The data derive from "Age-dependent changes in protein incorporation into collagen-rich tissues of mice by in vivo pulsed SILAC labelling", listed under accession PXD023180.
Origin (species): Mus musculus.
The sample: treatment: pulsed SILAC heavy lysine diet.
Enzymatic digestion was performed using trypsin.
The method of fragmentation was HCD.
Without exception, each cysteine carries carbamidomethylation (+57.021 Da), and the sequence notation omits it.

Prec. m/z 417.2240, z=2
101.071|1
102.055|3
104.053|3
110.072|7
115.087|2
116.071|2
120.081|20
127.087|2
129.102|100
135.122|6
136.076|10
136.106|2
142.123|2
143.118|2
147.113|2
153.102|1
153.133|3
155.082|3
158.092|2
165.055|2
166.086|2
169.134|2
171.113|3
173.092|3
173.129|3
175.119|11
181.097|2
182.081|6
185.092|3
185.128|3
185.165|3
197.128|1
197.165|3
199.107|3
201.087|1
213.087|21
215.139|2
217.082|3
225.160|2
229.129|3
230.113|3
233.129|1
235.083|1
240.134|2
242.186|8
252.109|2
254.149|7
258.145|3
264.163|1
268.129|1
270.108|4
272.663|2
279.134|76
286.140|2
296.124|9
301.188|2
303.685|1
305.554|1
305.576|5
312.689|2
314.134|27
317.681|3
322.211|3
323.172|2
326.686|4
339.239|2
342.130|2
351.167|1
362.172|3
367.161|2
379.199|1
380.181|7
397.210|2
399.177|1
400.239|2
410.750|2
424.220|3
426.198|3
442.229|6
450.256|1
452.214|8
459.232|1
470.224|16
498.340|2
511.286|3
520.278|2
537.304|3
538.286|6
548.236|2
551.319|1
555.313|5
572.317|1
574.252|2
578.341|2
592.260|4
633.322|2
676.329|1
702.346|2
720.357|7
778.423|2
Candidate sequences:
1. LKPDTPY (99%)
Molecular formula: C39H60N8O12; From protein: Collagen alpha-1(XII) chain (Col12a1, Q60847); Protein positions: 1815-1821; Species: Mus musculus; Precursor neutral mass: 832.433 Da; Cleavage: one end was not made by the enzyme; Order not shown by the fragments: none
Annotation:
136.076 imm(Y)
182.081 y(1)+
225.160 b(2)-NH3+
242.186 b(2)+
279.134 y(2)+
296.124 int PDT-H2O
314.134 int PDT
317.681 b(6)-H2O++
322.211 b(3)-NH3+
326.686 b(6)++
339.239 b(3)+
362.172 y(3)-H2O+
380.181 y(3)+
442.229 int KPDT
537.304 b(5)-H2O+
538.286 b(5)-NH3+
555.313 b(5)+
574.252 y(5)-H2O+
592.260 y(5)+
702.346 y(6)-H2O+
720.357 y(6)+